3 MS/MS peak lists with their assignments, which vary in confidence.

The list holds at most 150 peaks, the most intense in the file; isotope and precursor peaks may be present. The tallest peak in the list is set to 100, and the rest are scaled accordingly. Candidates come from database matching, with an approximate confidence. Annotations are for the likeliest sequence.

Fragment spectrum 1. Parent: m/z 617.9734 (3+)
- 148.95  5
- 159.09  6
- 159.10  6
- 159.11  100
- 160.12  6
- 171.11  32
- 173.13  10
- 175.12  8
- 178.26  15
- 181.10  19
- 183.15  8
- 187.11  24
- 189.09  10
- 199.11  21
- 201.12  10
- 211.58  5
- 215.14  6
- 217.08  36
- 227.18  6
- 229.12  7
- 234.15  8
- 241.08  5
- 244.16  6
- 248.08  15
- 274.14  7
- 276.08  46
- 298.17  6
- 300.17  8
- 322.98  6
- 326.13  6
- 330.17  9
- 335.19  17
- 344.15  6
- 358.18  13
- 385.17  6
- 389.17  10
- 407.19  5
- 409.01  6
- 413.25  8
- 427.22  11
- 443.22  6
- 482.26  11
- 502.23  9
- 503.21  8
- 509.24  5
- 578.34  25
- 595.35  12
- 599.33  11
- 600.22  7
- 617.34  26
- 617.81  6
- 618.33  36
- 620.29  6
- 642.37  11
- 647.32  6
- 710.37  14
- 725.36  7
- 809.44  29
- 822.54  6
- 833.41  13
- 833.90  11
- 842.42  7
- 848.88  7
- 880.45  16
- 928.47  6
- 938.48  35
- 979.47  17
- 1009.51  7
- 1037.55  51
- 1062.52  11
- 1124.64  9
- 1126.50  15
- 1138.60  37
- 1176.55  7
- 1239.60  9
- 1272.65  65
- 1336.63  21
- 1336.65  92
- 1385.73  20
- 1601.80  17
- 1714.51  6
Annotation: none
Possible peptides: no reliable match

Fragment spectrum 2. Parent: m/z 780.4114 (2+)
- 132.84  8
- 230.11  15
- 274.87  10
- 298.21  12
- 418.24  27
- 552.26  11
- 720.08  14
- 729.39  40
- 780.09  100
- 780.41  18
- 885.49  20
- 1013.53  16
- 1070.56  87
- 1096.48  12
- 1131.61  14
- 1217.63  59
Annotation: 418.24 y4; 729.39 y7 +PVD; 885.49 y8 +K(fo); 1013.53 y10 +GA; 1070.56 y11 +G; 1217.63 y12 +F; 230.11 b3 +AAS
Possible peptides:
1. AASIFGGAK(fo)PVDTAAR (40%)

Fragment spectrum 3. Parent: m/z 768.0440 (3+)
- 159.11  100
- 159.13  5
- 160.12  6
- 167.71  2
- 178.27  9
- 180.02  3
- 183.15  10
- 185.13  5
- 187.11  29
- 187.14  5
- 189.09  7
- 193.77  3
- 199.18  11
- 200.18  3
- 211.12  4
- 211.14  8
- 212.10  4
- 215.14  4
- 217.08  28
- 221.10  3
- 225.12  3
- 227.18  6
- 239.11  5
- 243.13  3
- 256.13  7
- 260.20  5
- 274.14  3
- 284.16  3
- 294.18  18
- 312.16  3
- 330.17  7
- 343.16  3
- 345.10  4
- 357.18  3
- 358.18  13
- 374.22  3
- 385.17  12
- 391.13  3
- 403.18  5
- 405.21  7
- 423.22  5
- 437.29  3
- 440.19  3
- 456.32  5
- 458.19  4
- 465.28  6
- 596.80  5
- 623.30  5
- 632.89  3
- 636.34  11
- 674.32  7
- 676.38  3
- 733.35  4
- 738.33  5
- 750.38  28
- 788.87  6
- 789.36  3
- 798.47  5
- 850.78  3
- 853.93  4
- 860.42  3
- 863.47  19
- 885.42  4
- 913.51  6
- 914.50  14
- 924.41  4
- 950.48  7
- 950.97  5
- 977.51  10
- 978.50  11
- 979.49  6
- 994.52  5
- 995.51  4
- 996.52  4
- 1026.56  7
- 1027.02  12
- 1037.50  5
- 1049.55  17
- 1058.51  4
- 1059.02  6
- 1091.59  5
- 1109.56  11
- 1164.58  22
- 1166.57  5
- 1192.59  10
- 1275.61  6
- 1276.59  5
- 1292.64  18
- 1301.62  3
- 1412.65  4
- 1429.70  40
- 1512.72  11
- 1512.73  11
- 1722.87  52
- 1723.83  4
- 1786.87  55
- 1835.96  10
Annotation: 294.18 y2 +FK; 423.22 y3 +E; 636.34 y5 +GK(fo); 750.38 y6 +N; 863.47 y7 +L; 1049.55 y8 +W; 1164.58 y9 +D; 1292.64 y10 +Q; 1429.70 y11 +H; 788.87 y12++ +M(ox); 1786.87 y14 +PI; 950.48 y15++ +L; 1058.51 y17++ +SE; 187.11 b2 +SV; 274.14 b3 +S; 403.18 b4 +E; 1723.83 b15; 405.21 y3-H2O; 733.35 y6-NH3; 1275.61 y10-NH3; 1412.65 y11-NH3; 1512.73 y12-CH4SO; 1722.87 y14-CH4SO; 885.42 y14-NH3++; 1835.96 y15-CH4SO; 256.13 b3-H2O; 385.17 b4-H2O; 159.11 a2; 183.15 int(LP-CO); 189.09 int(SE-CO); 211.14 int(LP); 215.14 int(EL-CO); 217.08 int(SE); 243.13 int(EL); 312.16 int(SEL-H2O); 330.17 int(SEL); 343.16 int(GK(fo)E); 358.18 int(PIM(ox)); 623.30 int(PIM(ox)HQ); 738.33 int(PIM(ox)HQD); 160.12 a2 13C; 1059.02 y17++ 13C
Possible peptides:
1. SVSELPIM(ox)HQDWLNGK(fo)EFK (90%)
Modifications: oxidation on M8 and formylation on K16
Formula: C103H156N26O32S
Intensity explained: 68%

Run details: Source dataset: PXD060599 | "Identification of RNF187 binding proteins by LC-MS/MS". The analysed material came from Homo sapiens. The proteins were cleaved with trypsin. The measurements were made on Orbitrap Fusion Lumos. Where isotope peaks gave a fragment's charge, it was converted to its singly charged m/z.